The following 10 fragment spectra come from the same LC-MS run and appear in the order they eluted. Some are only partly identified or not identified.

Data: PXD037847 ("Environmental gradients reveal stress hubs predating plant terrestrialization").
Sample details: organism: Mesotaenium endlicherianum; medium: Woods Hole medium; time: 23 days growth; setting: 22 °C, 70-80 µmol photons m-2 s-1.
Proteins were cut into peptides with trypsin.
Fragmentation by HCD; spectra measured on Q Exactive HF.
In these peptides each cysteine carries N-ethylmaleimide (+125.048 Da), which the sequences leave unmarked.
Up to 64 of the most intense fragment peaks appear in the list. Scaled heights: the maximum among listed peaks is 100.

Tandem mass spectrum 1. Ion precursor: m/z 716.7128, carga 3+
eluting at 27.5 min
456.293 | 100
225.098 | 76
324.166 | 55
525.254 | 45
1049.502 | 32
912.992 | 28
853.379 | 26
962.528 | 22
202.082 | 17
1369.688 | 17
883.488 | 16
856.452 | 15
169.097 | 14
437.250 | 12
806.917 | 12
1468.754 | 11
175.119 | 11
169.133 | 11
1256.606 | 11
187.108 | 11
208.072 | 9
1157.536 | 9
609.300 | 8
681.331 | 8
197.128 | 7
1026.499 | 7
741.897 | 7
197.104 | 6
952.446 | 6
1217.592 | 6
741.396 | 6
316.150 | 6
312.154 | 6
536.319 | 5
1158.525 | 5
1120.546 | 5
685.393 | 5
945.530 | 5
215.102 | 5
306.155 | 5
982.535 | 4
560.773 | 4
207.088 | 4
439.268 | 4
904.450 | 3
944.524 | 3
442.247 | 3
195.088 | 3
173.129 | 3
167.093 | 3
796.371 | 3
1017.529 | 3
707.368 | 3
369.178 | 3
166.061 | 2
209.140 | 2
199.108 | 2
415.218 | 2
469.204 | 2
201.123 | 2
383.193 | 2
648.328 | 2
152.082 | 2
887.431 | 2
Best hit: SHVIVMGATNRPNSIDPALR - 0.90
Formula: C91H154N30O28S
Backbone bonds with an ion: 8 of 19
Precursor neutral mass: 2147.117 Da
Peak labels:
169.097: int. PA
173.129: int. SI-CO
175.119: y1
197.104: a2
201.123: int. SI
202.082: int. NS
207.088: b2-H2O
225.098: b2
306.155: b3-H2O
316.150: int. SID
324.166: b3
437.250: b4
439.268: y4-NH3
456.293: y4
536.319: b5
741.396: y14(2+)
741.897: y14(2+) M+1
806.917: y15(2+)
856.452: y16(2+)
912.992: y17(2+)
962.528: y18(2+)
982.535: y9

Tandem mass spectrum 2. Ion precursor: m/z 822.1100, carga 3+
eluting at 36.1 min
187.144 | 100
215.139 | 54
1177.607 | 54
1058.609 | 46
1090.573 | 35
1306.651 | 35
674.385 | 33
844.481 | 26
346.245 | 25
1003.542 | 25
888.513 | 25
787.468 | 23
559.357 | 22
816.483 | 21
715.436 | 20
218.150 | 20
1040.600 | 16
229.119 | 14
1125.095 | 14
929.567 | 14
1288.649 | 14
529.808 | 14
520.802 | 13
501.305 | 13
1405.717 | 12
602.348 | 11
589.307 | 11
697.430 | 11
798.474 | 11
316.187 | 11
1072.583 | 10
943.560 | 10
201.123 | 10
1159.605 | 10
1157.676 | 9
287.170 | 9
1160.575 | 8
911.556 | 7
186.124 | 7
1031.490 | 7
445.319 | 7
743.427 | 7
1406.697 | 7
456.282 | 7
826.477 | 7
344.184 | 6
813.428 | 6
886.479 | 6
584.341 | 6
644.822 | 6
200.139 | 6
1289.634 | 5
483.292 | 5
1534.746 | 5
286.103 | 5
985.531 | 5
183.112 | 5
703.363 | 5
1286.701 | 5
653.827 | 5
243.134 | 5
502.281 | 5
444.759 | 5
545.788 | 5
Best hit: TLTGKTITLEVESSDTIDNVKAK selected as M+1 - 0.99
Formula: C105H183N27O40
Backbone bonds with an ion: 19 of 22
Precursor neutral mass: 2463.308 Da (M+1 peak)
Peak labels:
186.124: int. GK
187.144: a2
200.139: y2-H2O
201.123: y2-NH3
215.139: b2
218.150: y2
229.119: int. EV
243.134: int. LE
287.170: int. TGK
316.187: b3
344.184: int. TLE
346.245: y3
444.759: y8(2+)
445.319: y4
456.282: b9-H2O(2+)
483.292: b5-H2O
501.305: b5
520.802: b10-H2O(2+)
529.808: b10(2+)
545.788: y10(2+)
559.357: y5
584.341: b6-H2O
589.307: y11(2+)
602.348: b6
644.822: y12-H2O(2+)
653.827: y12(2+)
674.385: y6
697.430: b7-H2O
703.363: y13(2+)
715.436: b7
787.468: y7
798.474: b8-H2O
816.483: b8
886.479: b17-H2O(2+)
888.513: y8
911.556: b9-H2O
929.567: b9
985.531: y9-H2O
1003.542: y9
1040.600: b10-H2O
1058.609: b10
1090.573: y10
1125.095: y21(2+)
1157.676: b11
1159.605: y11-H2O
1160.575: y11-NH3
1177.607: y11
1288.649: y12-H2O
1289.634: y12-NH3
1306.651: y12
1405.717: y13
1534.746: y14

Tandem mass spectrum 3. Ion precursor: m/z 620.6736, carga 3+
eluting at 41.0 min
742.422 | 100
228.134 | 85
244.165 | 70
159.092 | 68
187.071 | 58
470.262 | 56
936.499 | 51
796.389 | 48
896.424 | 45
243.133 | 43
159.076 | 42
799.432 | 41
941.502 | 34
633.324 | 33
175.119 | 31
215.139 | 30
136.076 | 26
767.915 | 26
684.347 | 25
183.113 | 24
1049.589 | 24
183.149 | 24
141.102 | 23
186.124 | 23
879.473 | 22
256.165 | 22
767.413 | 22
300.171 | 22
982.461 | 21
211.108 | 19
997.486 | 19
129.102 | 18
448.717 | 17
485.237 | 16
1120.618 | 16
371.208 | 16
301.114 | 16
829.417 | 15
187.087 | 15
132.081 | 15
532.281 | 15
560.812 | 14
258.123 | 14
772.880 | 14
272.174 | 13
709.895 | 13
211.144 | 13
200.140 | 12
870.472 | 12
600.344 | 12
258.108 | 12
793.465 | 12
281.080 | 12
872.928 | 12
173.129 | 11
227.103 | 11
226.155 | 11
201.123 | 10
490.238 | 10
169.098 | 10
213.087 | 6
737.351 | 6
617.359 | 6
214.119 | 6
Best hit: INVN(+0.98)GGAIAIGHPLGATGAR - 0.98
Formula: C80H134N26O25
Backbone bonds with an ion: 11 of 19
Precursor neutral mass: 1858.999 Da
Peak labels:
175.119: y1
200.140: a2
211.108: b2-NH3
228.134: b2
256.165: int. AIA
301.114: int. N(+0.98)GGA
532.281: y6
560.812: y12(2+)
617.359: y13(2+)
709.895: y16(2+)
742.422: y8
767.413: y17(2+)
767.915: y17(2+) M+1
799.432: b18-NH3(2+)
879.473: y9
936.499: y10
1049.589: y11
1120.618: y12

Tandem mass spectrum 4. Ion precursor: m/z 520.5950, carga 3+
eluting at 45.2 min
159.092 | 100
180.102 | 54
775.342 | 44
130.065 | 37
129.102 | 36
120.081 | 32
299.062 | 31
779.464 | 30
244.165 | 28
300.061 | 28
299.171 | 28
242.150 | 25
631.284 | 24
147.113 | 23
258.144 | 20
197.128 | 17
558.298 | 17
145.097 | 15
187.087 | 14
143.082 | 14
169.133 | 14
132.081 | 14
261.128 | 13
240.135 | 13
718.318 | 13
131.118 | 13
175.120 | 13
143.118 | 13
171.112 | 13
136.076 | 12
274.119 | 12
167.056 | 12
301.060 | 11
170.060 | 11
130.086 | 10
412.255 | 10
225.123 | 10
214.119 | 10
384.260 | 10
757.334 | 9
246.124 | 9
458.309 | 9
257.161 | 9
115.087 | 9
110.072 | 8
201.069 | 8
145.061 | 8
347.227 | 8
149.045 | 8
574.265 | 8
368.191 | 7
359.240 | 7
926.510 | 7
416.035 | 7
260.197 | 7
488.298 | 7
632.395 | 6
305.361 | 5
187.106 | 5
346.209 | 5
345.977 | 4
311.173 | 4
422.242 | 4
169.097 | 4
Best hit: LQGIVSWGSGCAQK selected as M+1 - 0.99
Formula: C68H107N19O21S
Backbone bonds with an ion: 9 of 13
Precursor neutral mass: 1558.763 Da (M+1 peak)
Peak labels:
129.102: y1-H2O
130.086: y1-NH3
147.113: y1
159.092: Imm-W
225.123: b2-NH3
242.150: b2
257.161: y2-H2O
258.144: y2-NH3
299.171: b3
346.209: y3
384.260: a4
412.255: b4
574.265: y4
631.284: y5
718.318: y6
757.334: y7-H2O
775.342: y7

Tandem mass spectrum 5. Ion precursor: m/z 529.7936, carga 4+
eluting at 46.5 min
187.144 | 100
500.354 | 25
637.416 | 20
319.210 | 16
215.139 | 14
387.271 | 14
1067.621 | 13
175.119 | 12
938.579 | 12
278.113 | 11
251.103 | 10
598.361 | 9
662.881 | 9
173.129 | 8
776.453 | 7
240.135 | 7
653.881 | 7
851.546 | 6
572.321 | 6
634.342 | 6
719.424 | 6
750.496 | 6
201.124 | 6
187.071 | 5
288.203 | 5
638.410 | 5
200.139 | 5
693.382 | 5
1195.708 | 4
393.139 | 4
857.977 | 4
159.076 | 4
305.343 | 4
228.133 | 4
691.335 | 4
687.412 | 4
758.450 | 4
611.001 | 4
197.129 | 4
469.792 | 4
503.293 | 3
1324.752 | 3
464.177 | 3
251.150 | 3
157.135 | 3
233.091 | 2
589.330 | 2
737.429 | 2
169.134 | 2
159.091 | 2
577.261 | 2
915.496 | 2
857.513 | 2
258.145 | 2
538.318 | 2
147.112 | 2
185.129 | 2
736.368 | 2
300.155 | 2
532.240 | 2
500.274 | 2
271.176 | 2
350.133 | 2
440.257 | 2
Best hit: TLADYDIQKESTLHLVLR selected as M+1 - 0.98
Formula: C94H155N25O30
Backbone bonds with an ion: 14 of 17
Precursor neutral mass: 2115.145 Da (M+1 peak)
Peak labels:
157.135: int. LA-CO
159.076: int. AD-CO
175.119: y1
185.129: int. LA
187.071: int. AD
187.144: a2
197.129: b2-H2O
215.139: b2
240.135: int. KE-H2O
251.150: int. LH
258.145: int. KE
271.176: y2-NH3
288.203: y2
300.155: int. LAD
319.210: y5(2+)
350.133: int. ADY
387.271: y3
469.792: y8(2+)
500.354: y4
572.321: y14(3+)
598.361: y10(2+)
634.342: y16(3+)
637.416: y5
653.881: y11-NH3(2+)
750.496: y6
776.453: y13(2+)
851.546: y7
857.977: y14(2+)
915.496: y15(2+)
938.579: y8
1067.621: y9
1195.708: y10

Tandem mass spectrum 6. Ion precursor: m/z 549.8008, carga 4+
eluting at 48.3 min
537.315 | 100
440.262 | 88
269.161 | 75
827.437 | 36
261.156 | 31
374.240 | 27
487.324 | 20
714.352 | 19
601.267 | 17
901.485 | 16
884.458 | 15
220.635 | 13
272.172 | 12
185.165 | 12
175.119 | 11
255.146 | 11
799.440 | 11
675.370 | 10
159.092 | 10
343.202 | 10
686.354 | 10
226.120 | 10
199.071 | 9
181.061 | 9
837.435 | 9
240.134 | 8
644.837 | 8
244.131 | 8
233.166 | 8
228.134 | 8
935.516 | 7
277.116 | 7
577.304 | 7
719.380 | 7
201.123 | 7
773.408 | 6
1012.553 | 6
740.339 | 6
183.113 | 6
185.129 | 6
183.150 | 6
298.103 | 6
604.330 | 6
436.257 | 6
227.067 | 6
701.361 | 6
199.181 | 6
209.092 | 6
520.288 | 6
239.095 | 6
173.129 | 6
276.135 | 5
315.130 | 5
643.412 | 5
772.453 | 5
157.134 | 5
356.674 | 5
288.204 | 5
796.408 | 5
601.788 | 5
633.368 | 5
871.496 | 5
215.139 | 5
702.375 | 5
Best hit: TRDNNLLGKFELSGIPPAPR selected as M+1 - 0.99
Formula: C97H159N29O29
Backbone bonds with an ion: 11 of 19
Precursor neutral mass: 2195.174 Da (M+1 peak)
Peak labels:
173.129: int. LS-CO
175.119: y1
183.113: int. LS-H2O
201.123: int. LS
220.635: y4(2+)
228.134: int. NL
255.146: y2-NH3
269.161: y5(2+)
272.172: y2
277.116: int. FE
440.262: y4
520.288: y5-NH3
537.315: y5
601.267: b5
633.368: y6-NH3
644.837: b11(2+)
686.354: a6
714.352: b6
773.408: b14(2+)
799.440: a7
827.437: b7
884.458: b8
1012.553: b9

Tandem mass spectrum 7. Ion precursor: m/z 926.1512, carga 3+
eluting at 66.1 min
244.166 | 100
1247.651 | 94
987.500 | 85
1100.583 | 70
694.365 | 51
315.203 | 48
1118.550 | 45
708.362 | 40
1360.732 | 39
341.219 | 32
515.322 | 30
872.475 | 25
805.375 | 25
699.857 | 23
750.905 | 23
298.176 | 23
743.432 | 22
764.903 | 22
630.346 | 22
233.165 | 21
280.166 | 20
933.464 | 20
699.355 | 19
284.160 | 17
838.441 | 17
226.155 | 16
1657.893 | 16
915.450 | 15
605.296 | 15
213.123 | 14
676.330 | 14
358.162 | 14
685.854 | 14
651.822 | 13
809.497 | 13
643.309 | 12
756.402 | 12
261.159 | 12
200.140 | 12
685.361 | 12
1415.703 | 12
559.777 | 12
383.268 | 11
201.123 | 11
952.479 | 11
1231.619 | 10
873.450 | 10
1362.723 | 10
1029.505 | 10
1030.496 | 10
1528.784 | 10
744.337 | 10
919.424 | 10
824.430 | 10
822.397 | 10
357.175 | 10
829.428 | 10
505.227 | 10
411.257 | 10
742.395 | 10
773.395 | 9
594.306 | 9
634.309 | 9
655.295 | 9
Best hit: KAFEEAEKNAPSIIFIDEIDSIAPK selected as M+1 - 0.99
Formula: C126H199N29O41
Backbone bonds with an ion: 17 of 24
Precursor neutral mass: 2775.432 Da (M+1 peak)
Peak labels:
200.140: b2
201.123: int. SI
226.155: y2-H2O
233.165: int. IF-CO
244.166: y2
261.159: int. IF
298.176: y3-NH3
315.203: y3
358.162: int. IDE
411.257: y4-NH3
505.227: int. FIDE
515.322: y5
559.777: b10(2+)
605.296: b5
630.346: y6
643.309: b12-NH3(2+)
651.822: b12(2+)
676.330: b6
699.355: b13-H2O(2+)
699.857: b13-NH3(2+)
708.362: b13(2+)
743.432: y7
756.402: b14-NH3(2+)
764.903: b14(2+)
805.375: b7
829.428: b15-H2O(2+)
838.441: b15(2+)
872.475: y8
915.450: b8-H2O
933.464: b8
987.500: y9
1029.505: b9-H2O
1030.496: b9-NH3
1100.583: y10
1118.550: b10
1247.651: y11
1360.732: y12
1415.703: b13
1528.784: b14
1657.893: y15

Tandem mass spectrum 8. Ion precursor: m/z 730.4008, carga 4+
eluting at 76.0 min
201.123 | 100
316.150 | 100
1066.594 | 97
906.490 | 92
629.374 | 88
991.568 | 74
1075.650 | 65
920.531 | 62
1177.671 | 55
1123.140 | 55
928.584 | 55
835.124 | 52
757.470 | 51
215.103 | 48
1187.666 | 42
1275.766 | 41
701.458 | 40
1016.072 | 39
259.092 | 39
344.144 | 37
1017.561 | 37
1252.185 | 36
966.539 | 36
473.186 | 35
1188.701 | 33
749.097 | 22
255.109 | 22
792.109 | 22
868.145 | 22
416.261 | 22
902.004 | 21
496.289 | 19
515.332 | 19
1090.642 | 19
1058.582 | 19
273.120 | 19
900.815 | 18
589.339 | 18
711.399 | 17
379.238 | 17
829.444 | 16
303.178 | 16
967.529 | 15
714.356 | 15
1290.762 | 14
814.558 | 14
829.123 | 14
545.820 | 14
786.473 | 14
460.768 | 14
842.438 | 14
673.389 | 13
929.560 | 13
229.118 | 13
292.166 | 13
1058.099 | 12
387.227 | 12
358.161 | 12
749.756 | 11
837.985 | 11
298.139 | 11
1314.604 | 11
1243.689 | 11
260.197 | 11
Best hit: TVDVEELTVEERNLLSVAYKNVIGAR selected as M+1 - 0.99
Formula: C127H213N35O43
Backbone bonds with an ion: 18 of 25
Precursor neutral mass: 2917.574 Da (M+1 peak)
Peak labels:
201.123: b2
215.103: int. VD
229.118: int. VE
259.092: int. EE
292.166: int. YK
298.139: b3-H2O
303.178: y3
316.150: b3
344.144: int. DVE
358.161: int. VEE
379.238: y7(2+)
416.261: y4
460.768: y8(2+)
473.186: int. DVEE
496.289: y9(2+)
515.332: y5
545.820: y10(2+)
589.339: y11(2+)
629.374: y6
711.399: y19(3+)
749.097: y20(3+)
757.470: y7
792.109: y21(3+)
835.124: y22(3+)
868.145: y23(3+)
906.490: y24(3+)
920.531: y8
966.539: y17(2+)
991.568: y9
1016.072: y18(2+)
1066.594: y19(2+)
1090.642: y10
1123.140: y20(2+)
1177.671: y11
1187.666: y21(2+)
1252.185: y22(2+)
1290.762: y12

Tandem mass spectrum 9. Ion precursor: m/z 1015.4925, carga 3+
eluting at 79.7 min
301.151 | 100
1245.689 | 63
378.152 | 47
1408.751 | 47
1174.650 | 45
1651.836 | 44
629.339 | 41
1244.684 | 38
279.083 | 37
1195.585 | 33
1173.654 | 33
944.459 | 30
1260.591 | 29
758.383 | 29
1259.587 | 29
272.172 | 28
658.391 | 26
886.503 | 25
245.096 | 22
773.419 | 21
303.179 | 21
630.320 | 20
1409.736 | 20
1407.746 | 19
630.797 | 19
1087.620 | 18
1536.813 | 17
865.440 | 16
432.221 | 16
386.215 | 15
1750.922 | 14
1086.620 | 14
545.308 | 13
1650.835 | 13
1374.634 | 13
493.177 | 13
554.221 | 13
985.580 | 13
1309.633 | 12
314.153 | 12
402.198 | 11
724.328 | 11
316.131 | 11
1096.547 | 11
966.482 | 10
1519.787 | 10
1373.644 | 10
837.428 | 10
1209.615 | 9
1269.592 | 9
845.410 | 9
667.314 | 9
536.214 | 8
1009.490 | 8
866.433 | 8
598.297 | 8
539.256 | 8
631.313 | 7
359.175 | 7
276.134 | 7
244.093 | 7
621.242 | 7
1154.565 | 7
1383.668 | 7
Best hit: NM(+15.99)ITGTSQADCAVLIIDSTTGGFEAGISK selected as M+3 - 0.55
Precursor neutral mass: 3043.456 Da (M+3 peak)
Peak labels:
865.440: y9
966.482: y10
1154.565: y12
1195.585: y23-H2O(2+)
1269.592: y13

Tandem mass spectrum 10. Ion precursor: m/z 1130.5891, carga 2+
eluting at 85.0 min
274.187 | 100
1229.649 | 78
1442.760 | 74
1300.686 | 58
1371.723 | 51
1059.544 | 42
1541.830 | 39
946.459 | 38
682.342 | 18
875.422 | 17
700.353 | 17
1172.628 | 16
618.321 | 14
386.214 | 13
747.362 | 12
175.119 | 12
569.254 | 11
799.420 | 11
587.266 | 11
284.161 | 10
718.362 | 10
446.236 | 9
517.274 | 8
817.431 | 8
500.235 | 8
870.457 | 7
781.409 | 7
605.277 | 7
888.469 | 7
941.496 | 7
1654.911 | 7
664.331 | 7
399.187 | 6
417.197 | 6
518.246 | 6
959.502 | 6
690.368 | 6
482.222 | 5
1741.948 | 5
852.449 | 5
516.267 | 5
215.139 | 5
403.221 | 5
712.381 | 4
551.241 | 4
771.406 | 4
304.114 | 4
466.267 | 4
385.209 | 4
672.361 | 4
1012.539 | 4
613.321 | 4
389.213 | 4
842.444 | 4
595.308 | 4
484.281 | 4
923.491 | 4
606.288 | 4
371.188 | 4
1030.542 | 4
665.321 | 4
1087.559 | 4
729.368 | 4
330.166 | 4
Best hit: STLTDSLVAAAGIIAQETAGDVR selected as M+1 - 0.99
Formula: C95H163N27O36
Backbone bonds with an ion: 19 of 22
Precursor neutral mass: 2259.164 Da (M+1 peak)
Peak labels:
175.119: y1
215.139: int. TL
274.187: y2
284.161: b3-H2O
304.114: int. TDS
330.166: int. LTD
385.209: b4-H2O
389.213: y3
403.221: b4
417.197: int. LTDS
446.236: y4
500.235: b5-H2O
517.274: y5
518.246: b5
587.266: b6-H2O
605.277: b6
618.321: y6
690.368: a7
700.353: b7-H2O
718.362: b7
747.362: y7
799.420: b8-H2O
817.431: b8
870.457: b9-H2O
875.422: y8
888.469: b9
941.496: b10-H2O
946.459: y9
959.502: b10
1012.539: b11-H2O
1030.542: b11
1059.544: y10
1087.559: b12
1172.628: y11
1229.649: y12
1300.686: y13
1371.723: y14
1442.760: y15
1541.830: y16
1654.911: y17
1741.948: y18